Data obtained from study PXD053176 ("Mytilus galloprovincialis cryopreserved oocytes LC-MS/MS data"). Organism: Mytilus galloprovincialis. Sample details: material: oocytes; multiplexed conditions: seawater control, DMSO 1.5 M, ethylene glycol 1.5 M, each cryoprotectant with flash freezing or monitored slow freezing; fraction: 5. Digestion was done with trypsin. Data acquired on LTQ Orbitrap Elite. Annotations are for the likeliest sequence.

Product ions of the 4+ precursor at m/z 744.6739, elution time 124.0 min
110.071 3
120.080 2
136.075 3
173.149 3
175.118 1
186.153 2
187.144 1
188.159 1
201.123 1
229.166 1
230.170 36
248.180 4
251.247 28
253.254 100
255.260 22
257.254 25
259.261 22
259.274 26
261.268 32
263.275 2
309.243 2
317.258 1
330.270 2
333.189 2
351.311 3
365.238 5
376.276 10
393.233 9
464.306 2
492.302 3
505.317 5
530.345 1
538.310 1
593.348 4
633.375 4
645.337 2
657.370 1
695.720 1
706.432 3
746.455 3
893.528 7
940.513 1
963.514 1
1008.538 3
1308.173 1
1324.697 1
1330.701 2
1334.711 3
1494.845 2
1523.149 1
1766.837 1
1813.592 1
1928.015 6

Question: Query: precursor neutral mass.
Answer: Using (m/z − 1.00728) × 4, the mass is 2974.666 Da.

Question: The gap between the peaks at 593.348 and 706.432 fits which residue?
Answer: The gap is 113.084, which matches leucine or isoleucine (L/I), residue mass 113.084.

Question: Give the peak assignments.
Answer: 230.170: whole tag, 376.276: y1, 393.233: b1, 893.528: y5, 505.317: y2, 365.238: a1, 633.375: y3, 593.348: b3, 706.432: b4, 136.075: Y immonium, 492.302: b2, 746.455: y4, 1494.845: y8, 464.306: a2, 120.080: F immonium

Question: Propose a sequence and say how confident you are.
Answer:
1) (tmt)-YVTLSTDK(tmt)DK(tmt)EDFLQEK(tmt) [confident, 99%]

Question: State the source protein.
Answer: Nuclear pore complex protein Nup98-Nup96 (MGAL_10B024820, A0A8B6DUI3), residues 1621 to 1637.

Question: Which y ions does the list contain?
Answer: y1, y2, y3, y4, y5 and y8.

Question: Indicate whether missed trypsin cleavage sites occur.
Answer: 2 missed: after K8 and K10.